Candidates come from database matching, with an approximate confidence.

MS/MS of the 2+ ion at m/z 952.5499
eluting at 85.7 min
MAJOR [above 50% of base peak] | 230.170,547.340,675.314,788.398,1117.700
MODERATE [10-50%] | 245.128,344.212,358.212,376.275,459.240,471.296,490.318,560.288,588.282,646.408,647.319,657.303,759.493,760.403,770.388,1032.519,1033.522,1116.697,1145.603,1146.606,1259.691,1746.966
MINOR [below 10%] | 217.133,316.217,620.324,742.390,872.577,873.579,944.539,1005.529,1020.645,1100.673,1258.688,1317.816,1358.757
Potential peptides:
1) [TMT6plex]-NDESIPFLLVGNK[TMT6plex], probability 0.99
Precursor error: +1.7 ppm; Bond coverage: 11 of 12; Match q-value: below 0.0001; From protein: Ras-related protein Ral-a (Rala, P48555); Position in protein: 113-125; Protein's organism: Drosophila melanogaster; Neutral mass: 1903.085 Da; Residues the ladder does not order: P6-F7
Annotation: 217.133 int PF-CO, 230.170 tag ion, 245.128 int PF, 316.217 a(1), 344.212 b(1), 358.212 int IPF, 376.275 y(1), 459.240 b(2), 471.296 int IPFL, 490.318 y(2), 547.340 y(3), 560.288 a(3), 588.282 b(3), 646.408 y(4), 647.319 a(4), 657.303 b(4)-H2O, 675.314 b(4), 759.493 y(5), 760.403 a(5), 770.388 b(5)-H2O, 788.398 b(5), 872.577 y(6), 873.579 y(6)+i, 1032.519 b(7), 1033.522 b(7)+i, 1116.697 y(8), 1145.603 b(8), 1146.606 b(8)+i, 1258.688 b(9)

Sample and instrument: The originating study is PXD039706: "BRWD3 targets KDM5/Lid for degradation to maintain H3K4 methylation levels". The sample analysed here came from Drosophila melanogaster. Recorded for this sample: material: embryos; time: 18-24 h after egg laying; extract: anti-HA immunoprecipitation; mixed conditions: BRWD3-HA IP and Oregon-R control IP, 3 replicates each. The proteins had been digested by trypsin. Fragmentation: HCD; instrument: Orbitrap Fusion.